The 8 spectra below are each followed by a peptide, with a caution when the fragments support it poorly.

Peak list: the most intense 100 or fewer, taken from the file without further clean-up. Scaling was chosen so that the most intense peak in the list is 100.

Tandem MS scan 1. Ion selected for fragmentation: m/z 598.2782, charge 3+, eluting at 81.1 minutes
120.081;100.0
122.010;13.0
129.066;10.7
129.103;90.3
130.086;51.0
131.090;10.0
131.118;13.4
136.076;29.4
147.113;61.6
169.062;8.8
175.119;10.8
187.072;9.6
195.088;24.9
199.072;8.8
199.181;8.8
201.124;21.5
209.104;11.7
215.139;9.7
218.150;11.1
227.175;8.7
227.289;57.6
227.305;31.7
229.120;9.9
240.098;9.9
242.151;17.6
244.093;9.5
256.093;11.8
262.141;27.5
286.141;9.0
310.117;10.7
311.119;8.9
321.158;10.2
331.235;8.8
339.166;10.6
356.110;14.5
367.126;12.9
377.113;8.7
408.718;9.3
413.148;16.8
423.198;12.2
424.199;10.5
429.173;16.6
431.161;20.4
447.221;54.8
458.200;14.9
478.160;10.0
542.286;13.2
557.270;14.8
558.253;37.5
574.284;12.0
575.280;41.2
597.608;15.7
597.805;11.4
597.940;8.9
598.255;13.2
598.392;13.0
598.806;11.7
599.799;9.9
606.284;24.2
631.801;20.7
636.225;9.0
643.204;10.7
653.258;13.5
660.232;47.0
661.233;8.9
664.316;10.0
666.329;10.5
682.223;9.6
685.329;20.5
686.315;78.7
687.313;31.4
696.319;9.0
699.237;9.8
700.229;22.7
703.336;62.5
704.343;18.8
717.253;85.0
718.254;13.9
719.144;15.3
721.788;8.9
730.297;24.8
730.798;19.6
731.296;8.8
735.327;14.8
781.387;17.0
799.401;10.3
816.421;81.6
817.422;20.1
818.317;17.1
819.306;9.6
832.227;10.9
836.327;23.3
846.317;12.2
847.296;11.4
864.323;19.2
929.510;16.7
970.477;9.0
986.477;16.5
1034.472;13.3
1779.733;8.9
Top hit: [Gln->pyro-Glu]-QATM[Oxidation]NDGFILQQGQDK (prob. 0.99)
Precursor error: +1.7 ppm | Share of listed intensity explained: 60% | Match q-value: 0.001 | Residues whose order the peaks leave open: Q1-M4, N5-D6, G13-Q14
Matched peaks: 147.113: y1 +K, 262.141: y2 +D, 447.221: y4 +GQ, 575.280: y5 +Q, 703.336: y6 +Q, 816.421: y7 +L, 408.718: y7++, 929.510: y8 +I, 431.161: b4, 660.232: b6 +ND, 717.253: b7 +G, 864.323: b8 +F, 129.103: y1-H2O, 130.086: y1-NH3, 557.270: y5-H2O, 558.253: y5-NH3, 685.329: y6-H2O, 686.315: y6-NH3, 799.401: y7-NH3, 413.148: b4-H2O, 643.204: b6-NH3, 653.258: b7-CH4SO, 699.237: b7-H2O, 700.229: b7-NH3, 846.317: b8-H2O, 847.296: b8-NH3, 836.327: a8, 199.181: int IL-CO, 227.175: int IL, 242.151: int LQ, 244.093: int QD, 377.113: int M[Oxidation]ND, 429.173: int QGQD, 478.160: int TM[Oxidation]ND, 120.081: imm. F, 131.090: y1-NH3 isotope, 661.233: b6 isotope, 687.313: y6-NH3 isotope, 704.343: y6 isotope, 718.254: b7 isotope, 817.422: y7 isotope

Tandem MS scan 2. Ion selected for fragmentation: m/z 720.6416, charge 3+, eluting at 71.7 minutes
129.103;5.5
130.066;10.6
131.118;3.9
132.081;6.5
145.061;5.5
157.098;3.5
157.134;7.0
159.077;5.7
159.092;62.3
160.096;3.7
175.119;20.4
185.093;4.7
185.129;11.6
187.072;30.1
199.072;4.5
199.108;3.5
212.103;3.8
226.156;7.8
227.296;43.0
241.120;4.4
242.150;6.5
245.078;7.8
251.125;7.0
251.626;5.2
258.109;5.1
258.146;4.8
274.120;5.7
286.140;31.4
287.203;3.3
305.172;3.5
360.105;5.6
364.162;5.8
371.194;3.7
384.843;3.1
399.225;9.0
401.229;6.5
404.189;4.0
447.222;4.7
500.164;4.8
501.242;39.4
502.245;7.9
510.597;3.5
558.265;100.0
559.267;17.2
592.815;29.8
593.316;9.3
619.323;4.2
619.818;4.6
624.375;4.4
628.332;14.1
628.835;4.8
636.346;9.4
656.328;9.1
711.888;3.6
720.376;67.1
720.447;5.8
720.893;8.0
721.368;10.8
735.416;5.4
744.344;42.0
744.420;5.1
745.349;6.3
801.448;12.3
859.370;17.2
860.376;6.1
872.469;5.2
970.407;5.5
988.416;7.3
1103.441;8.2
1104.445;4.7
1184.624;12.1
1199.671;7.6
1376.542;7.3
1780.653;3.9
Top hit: DAVLQEQGSEDEDWGPNDR (prob. 0.99)
Precursor error: -0.4 ppm | Share of listed intensity explained: 58% | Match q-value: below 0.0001 | Residues whose order the peaks leave open: D1-A2, Q5-E6, G8-E10, N17-D18
Matched peaks: 175.119: y1 +R, 404.189: y3 +ND, 501.242: y4 +P, 251.125: y4++, 558.265: y5 +G, 744.344: y6 +W, 859.370: y7 +D, 988.416: y8 +E, 1103.441: y9 +D, 1376.542: y12 +GSE, 187.072: b2 +DA, 286.140: b3 +V, 399.225: b4 +L, 656.328: b6 +QE, 364.162: y6-NH3++, 970.407: y8-H2O, 159.077: a2, 258.146: a3, 628.332: a6, 145.061: int GS, 212.103: int PN, 242.150: int LQ, 245.078: int ED, 258.109: int QE, 360.105: int DED, 371.194: int LQE, 159.092: imm. W, 160.096: imm. W isotope, 502.245: y4 isotope, 559.267: y5 isotope, 745.349: y6 isotope, 860.376: y7 isotope, 1104.445: y9 isotope

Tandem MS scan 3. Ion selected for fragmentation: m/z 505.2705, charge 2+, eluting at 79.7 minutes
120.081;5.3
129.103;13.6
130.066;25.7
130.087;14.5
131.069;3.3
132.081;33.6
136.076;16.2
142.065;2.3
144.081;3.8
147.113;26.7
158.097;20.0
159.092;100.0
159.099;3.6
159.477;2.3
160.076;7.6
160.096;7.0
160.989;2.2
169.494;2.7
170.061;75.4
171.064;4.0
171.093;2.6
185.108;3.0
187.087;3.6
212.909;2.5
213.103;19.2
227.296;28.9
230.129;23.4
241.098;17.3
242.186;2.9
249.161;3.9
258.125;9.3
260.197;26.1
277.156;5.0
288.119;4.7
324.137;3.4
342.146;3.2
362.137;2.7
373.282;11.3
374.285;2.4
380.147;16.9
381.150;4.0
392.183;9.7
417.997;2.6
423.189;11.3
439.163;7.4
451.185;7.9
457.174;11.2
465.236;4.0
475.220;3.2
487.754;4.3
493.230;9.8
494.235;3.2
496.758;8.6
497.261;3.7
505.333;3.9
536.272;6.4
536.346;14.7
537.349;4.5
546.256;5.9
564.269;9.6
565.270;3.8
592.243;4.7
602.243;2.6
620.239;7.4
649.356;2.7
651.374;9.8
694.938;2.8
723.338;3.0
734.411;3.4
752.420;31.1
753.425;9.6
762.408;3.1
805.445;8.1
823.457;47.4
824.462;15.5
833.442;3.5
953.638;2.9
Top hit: WATDYLLK (prob. 0.50); or WATDYLIK (prob. 0.50)
Matched peaks for the leading candidate: 147.113: y1 +K, 260.197: y2 +L, 373.282: y3 +L, 536.346: y4 +Y, 651.374: y5 +D, 752.420: y6 +T, 823.457: y7 +A, 258.125: b2 +WA, 129.103: y1-H2O, 130.087: y1-NH3, 242.186: y2-H2O, 734.411: y6-H2O, 805.445: y7-H2O, 230.129: a2, 496.758: precursor-NH3++, 249.161: int YL-CO, 277.156: int YL, 288.119: int ATD, 362.137: int TDY-H2O, 380.147: int TDY, 392.183: int DYL, 451.185: int ATDY, 493.230: int TDYL, 136.076: imm. Y, 159.092: imm. W, 374.285: y3 isotope, 381.150: int TDY isotope, 494.235: int TDYL isotope, 497.261: precursor-NH3++ isotope, 537.349: y4 isotope, 753.425: y6 isotope, 824.462: y7 isotope

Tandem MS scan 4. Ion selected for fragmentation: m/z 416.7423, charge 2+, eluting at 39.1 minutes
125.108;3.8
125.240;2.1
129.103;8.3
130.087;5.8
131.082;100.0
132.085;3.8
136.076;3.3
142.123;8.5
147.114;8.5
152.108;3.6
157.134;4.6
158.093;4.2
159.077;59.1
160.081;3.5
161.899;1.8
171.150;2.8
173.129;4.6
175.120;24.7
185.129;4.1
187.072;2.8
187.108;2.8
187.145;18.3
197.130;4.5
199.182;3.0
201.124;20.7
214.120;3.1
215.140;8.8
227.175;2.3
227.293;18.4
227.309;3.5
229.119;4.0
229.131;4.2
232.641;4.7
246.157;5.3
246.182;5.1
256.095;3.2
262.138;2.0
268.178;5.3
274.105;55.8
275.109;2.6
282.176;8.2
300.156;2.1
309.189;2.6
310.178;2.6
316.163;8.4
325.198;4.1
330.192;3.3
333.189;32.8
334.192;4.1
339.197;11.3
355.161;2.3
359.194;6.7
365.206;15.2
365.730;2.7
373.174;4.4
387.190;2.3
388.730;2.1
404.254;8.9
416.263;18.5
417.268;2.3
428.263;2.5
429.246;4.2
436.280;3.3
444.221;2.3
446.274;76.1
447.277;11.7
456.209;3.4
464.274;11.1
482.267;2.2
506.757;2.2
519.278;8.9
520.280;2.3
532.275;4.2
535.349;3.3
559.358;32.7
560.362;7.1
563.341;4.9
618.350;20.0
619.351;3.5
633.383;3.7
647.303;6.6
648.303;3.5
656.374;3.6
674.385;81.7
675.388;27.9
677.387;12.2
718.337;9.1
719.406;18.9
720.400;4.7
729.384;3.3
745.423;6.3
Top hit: LTVDSAVK (prob. 0.90)
Precursor error: -0.2 ppm | Share of listed intensity explained: 13% | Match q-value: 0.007 | Residues whose order the peaks leave open: S5-A6
Matched peaks: 147.114: y1 +K, 246.182: y2 +V, 404.254: y4 +SA, 519.278: y5 +D, 618.350: y6 +V, 719.406: y7 +T, 215.140: b2 +LT, 129.103: y1-H2O, 130.087: y1-NH3, 197.130: b2-H2O, 187.145: a2, 520.280: y5 isotope, 619.351: y6 isotope

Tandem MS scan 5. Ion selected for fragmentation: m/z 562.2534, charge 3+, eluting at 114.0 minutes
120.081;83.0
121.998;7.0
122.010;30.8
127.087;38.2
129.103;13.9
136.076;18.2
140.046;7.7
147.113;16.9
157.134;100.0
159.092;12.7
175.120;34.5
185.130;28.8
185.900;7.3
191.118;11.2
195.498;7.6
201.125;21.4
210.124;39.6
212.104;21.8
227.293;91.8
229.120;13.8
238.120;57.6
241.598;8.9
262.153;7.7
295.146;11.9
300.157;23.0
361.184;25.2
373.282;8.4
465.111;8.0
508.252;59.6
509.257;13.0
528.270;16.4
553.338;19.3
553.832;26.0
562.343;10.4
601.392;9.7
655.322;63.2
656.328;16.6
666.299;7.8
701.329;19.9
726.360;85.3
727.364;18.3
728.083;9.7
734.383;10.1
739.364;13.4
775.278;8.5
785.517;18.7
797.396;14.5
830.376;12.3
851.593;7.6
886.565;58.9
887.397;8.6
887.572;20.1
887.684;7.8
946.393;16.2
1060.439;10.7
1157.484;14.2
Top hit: AIDLDPNC[Methylthio]AAFFADR (prob. 0.99)
Precursor error: -0.1 ppm | Share of listed intensity explained: 52% | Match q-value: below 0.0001 | Residues whose order the peaks leave open: A1-I2, L4-D5, A13-D14
Matched peaks: 175.120: y1 +R, 361.184: y3 +AD, 508.252: y4 +F, 655.322: y5 +F, 726.360: y6 +A, 797.396: y7 +A, 946.393: y8 +C[Methylthio], 1060.439: y9 +N, 1157.484: y10 +P, 185.130: b2 +AI, 300.157: b3 +D, 528.270: b5 +LD, 739.364: b7 +PN, 157.134: a2, 201.125: int ID-CO, 212.104: int PN, 229.120: int ID, 295.146: int FF, 120.081: imm. F, 509.257: y4 isotope, 656.328: y5 isotope, 727.364: y6 isotope

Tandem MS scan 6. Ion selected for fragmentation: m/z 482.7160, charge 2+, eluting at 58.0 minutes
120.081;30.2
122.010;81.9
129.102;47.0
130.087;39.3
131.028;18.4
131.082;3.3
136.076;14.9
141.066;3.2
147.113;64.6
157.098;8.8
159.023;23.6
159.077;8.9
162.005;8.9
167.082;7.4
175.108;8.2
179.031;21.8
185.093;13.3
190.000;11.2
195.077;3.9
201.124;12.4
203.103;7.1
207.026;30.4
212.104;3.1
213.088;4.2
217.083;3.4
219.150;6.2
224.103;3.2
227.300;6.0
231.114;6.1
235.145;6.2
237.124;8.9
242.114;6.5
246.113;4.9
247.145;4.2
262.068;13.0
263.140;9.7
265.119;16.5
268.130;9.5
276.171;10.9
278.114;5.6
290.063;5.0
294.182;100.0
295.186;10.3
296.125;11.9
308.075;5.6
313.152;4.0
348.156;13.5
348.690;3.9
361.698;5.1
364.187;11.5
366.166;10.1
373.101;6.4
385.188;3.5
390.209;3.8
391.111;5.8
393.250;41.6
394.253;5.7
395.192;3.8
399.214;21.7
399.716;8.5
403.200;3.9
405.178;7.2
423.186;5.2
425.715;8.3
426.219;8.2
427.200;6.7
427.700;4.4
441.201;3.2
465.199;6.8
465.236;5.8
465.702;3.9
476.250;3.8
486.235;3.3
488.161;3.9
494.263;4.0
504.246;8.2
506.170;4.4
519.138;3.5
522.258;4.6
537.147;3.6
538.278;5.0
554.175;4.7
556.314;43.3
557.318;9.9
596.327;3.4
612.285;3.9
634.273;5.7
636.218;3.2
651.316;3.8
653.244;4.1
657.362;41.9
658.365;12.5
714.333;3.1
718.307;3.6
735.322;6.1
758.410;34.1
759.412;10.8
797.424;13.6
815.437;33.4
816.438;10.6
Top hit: C[Methylthio]GTTYVFK (prob. 0.99)
Precursor error: -2.0 ppm | Share of listed intensity explained: 73% | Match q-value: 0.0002 | Residues whose order the peaks leave open: none
Matched peaks: 147.113: y1 +K, 294.182: y2 +F, 393.250: y3 +V, 556.314: y4 +Y, 657.362: y5 +T, 758.410: y6 +T, 815.437: y7 +G, 207.026: b2 +C[Methylthio]G, 308.075: b3 +T, 129.102: y1-H2O, 130.087: y1-NH3, 276.171: y2-H2O, 797.424: y7-H2O, 399.214: y7-H2O++, 290.063: b3-H2O, 391.111: b4-H2O, 554.175: b5-H2O, 653.244: b6-H2O, 122.010: a1, 179.031: a2, 131.082: int GT-CO, 141.066: int GT-H2O, 159.077: int GT, 175.108: int TT-CO, 185.093: int TT-H2O, 203.103: int TT, 219.150: int VF-CO, 235.145: int YV-CO, 237.124: int TY-CO, 247.145: int VF, 263.140: int YV, 265.119: int TY, 348.156: int TTY-H2O, 364.187: int TYV, 366.166: int TTY, 423.186: int GTTY, 465.236: int TTYV, 120.081: imm. F, 136.076: imm. Y, 295.186: y2 isotope, 394.253: y3 isotope, 399.716: y7-H2O++ isotope, 557.318: y4 isotope, 658.365: y5 isotope, 759.412: y6 isotope, 816.438: y7 isotope

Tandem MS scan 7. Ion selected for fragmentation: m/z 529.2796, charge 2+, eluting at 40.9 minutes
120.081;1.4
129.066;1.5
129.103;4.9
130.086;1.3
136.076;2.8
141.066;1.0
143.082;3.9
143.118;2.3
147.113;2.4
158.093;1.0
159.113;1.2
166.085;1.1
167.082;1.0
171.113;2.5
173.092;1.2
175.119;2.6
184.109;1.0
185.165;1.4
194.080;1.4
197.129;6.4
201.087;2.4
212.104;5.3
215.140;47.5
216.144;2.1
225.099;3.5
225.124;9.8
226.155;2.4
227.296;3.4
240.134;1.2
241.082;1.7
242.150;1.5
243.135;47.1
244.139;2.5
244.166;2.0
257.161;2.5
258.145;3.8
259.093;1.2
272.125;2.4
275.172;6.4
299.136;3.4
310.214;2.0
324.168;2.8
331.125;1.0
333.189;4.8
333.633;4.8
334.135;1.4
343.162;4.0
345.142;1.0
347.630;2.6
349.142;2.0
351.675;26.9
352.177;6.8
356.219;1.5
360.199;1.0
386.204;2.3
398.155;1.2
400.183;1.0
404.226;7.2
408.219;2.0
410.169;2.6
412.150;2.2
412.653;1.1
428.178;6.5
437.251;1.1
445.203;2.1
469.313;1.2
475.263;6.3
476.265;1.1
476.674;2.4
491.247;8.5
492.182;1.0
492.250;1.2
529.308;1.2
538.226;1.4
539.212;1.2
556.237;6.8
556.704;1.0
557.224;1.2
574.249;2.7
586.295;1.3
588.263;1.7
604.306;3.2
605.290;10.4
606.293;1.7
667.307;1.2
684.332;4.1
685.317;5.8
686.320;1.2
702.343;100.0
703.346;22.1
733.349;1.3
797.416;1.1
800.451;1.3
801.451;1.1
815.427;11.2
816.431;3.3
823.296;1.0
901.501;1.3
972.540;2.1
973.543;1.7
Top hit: ELIPNSEQK (prob. 0.99)
Precursor error: -0.5 ppm | Share of listed intensity explained: 74% | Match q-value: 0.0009 | Residues whose order the peaks leave open: E1-L2, S6-E7
Matched peaks: 147.113: y1 +K, 275.172: y2 +Q, 491.247: y4 +SE, 605.290: y5 +N, 702.343: y6 +P, 351.675: y6++, 815.427: y7 +I, 408.219: y7++, 243.135: b2 +EL, 356.219: b3 +I, 129.103: y1-H2O, 130.086: y1-NH3, 257.161: y2-H2O, 258.145: y2-NH3, 386.204: y3-H2O, 588.263: y5-NH3, 684.332: y6-H2O, 685.317: y6-NH3, 343.162: y6-NH3++, 797.416: y7-H2O, 225.124: b2-H2O, 215.140: a2, 184.109: int PN-CO, 212.104: int PN, 299.136: int PNS, 331.125: int NSE, 345.142: int SEQ, 428.178: int PNSE, 556.237: int PNSEQ, 216.144: a2 isotope, 244.139: b2 isotope, 352.177: y6++ isotope, 492.250: y4 isotope, 606.293: y5 isotope, 686.320: y6-NH3 isotope, 703.346: y6 isotope, 816.431: y7 isotope

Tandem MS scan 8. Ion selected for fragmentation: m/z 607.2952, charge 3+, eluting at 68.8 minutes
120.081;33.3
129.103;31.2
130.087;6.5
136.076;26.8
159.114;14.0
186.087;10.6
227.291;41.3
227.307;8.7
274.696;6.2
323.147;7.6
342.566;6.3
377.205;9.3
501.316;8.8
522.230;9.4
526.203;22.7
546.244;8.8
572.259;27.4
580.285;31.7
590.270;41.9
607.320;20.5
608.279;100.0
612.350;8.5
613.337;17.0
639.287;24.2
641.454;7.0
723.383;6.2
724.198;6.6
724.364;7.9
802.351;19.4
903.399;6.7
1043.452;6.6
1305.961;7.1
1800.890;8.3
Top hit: KLGQGQFGTTYLC[Methylthio]TEK (prob. 0.90)
Precursor error: -0.4 ppm | Share of listed intensity explained: 34% | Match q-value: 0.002 | Residues whose order the peaks leave open: K1-Q6, F7-T9, T14-K16
Matched peaks: 377.205: y3 +TEK, 526.203: y4 +C[Methylthio], 639.287: y5 +L, 802.351: y6 +Y, 903.399: y7 +T, 612.350: b6, 129.103: y1-H2O, 130.087: y1-NH3, 1043.452: y9-H2O, 522.230: y9-H2O++, 120.081: imm. F, 136.076: imm. Y

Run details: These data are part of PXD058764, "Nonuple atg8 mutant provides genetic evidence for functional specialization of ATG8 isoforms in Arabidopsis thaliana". The sample was obtained from Arabidopsis thaliana. Recorded for this sample: strain: Col-0; material: seedlings, 7-day-old; extract: streptavidin pull-down of biotinylated proteins, on-bead trypsin digest. The protease here was trypsin. Acquired on Orbitrap Exploris 480 with HCD.